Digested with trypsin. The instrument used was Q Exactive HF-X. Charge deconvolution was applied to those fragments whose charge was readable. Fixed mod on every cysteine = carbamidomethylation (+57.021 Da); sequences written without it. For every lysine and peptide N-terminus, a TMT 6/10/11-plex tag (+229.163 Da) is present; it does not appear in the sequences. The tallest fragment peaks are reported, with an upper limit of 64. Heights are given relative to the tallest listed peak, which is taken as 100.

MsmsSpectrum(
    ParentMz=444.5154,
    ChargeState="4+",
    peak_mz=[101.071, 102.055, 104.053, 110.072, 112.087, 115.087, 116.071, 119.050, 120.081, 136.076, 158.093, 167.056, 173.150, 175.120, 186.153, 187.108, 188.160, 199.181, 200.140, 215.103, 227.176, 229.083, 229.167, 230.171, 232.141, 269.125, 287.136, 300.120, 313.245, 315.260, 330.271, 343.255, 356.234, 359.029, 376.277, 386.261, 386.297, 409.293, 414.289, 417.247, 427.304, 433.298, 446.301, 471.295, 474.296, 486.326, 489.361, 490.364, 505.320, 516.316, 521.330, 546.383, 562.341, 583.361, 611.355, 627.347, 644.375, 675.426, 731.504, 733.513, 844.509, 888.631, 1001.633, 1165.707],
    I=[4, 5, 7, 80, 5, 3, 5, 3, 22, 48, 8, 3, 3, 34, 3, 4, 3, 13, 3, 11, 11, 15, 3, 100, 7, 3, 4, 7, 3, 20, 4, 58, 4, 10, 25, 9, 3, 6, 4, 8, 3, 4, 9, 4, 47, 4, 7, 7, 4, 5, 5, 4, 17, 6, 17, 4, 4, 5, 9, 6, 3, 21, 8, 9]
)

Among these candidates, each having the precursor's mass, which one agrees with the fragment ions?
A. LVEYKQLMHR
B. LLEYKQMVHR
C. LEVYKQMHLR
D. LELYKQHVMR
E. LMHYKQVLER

Final answer: E, LMHYKQVLER.

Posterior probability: 99%
Ions assigned:
230.171	intact tag
110.072	Imm-H
343.255	b1
136.076	Imm-Y
474.296	b2
175.120	y1
315.260	a1
611.355	b3
446.301	a2
158.093	y1-NH3
417.247	y3
1001.633	y6
104.053	Imm-M
583.361	a3
516.316	y4
521.330	int. YK
112.087	Imm-R-NH3
102.055	Imm-E
486.326	int. KQ
287.136	y2-NH3
627.347	y5-NH3
644.375	y5
101.071	Imm-Q